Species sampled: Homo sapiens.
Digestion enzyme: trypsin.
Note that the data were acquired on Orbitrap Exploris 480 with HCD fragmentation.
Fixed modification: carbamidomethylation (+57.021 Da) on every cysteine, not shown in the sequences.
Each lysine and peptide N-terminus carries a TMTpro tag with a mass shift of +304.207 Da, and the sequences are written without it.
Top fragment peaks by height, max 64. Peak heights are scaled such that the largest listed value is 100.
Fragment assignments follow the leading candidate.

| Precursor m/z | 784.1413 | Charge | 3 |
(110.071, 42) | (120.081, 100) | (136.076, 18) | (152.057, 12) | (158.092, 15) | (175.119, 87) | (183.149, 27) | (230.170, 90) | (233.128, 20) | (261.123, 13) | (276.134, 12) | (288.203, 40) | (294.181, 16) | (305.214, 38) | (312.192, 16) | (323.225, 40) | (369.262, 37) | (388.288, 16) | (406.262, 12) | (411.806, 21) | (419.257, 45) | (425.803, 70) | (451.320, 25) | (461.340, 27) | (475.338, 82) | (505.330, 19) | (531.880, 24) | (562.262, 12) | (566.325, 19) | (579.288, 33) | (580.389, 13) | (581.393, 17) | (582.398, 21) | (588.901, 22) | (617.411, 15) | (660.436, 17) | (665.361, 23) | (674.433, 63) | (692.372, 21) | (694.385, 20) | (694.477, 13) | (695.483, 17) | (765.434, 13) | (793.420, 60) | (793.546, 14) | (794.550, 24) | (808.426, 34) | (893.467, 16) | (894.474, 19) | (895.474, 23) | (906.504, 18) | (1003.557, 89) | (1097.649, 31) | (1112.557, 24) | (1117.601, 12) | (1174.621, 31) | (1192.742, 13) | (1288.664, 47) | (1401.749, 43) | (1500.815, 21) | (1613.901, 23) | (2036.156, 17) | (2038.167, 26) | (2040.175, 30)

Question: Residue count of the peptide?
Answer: Its length is 15 residues.

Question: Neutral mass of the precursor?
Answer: Mass (neutral) 2349.402 Da, computed as (m/z − 1.00728) × 3.

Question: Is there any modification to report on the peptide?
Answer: No, nothing to report.

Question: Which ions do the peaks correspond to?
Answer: {"175.12": "y1", "579.29": "y4", "692.37": "y5", "793.42": "y6", "906.50": "y7", "1003.56": "y8", "1117.60": "y9", "1174.62": "y10", "1288.66": "y11", "1401.75": "y12", "1500.82": "y13", "1613.90": "y14", "369.26": "b1^2", "425.80": "b2^2", "475.34": "b3^2", "531.88": "b4^2", "588.90": "b5^2", "617.41": "b6^2", "674.43": "b7^2", "158.09": "y1-NH3", "562.26": "y4-NH3", "580.39": "b5-NH3^2", "276.13": "internal FQ", "294.18": "internal PIT-H2O", "312.19": "internal PIT", "120.08": "imm F", "305.21": "tag ion"}

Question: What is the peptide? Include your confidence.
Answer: KLVINGNPITIFQER
Posterior probability: 99%
Could also be: none found